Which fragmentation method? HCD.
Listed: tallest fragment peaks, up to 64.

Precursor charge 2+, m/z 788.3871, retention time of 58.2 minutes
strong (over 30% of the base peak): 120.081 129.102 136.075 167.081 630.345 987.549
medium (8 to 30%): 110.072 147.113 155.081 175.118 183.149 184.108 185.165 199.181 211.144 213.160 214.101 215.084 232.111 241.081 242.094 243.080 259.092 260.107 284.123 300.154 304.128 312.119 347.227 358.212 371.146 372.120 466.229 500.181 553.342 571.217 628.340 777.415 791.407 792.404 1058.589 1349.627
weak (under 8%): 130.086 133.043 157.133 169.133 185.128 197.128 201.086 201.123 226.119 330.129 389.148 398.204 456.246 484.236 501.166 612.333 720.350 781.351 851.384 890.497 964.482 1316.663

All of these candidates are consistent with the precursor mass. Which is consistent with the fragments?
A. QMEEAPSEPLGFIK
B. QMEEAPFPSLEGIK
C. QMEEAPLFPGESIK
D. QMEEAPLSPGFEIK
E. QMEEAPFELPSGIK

It is C, QMEEAPLFPGESIK.

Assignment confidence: confident
Fragment matches:
- 147.113: y1
- 347.227: y3
- 630.345: y6
- 777.415: y7
- 890.497: y8
- 987.549: y9
- 1058.589: y10
- 1316.663: y12
- 260.107: b2
- 389.148: b3
- 129.102: y1-H2O
- 130.086: y1-NH3
- 612.333: y6-H2O
- 242.094: b2-H2O
- 243.080: b2-NH3
- 372.120: b3-NH3
- 500.181: b4-H2O
- 501.166: b4-NH3
- 571.217: b5-H2O
- 781.351: b7-H2O
- 232.111: a2
- 155.081: PG internal
- 183.149: PL-CO internal
- 201.086: EA internal
- 201.123: SI internal
- 211.144: PL internal
- 241.081: EE-H2O internal
- 259.092: EE internal
- 284.123: PGE internal
- 312.119: EEA-H2O internal
- 330.129: EEA internal
- 358.212: PLF internal
- 484.236: PGESI internal
- 120.081: immonium F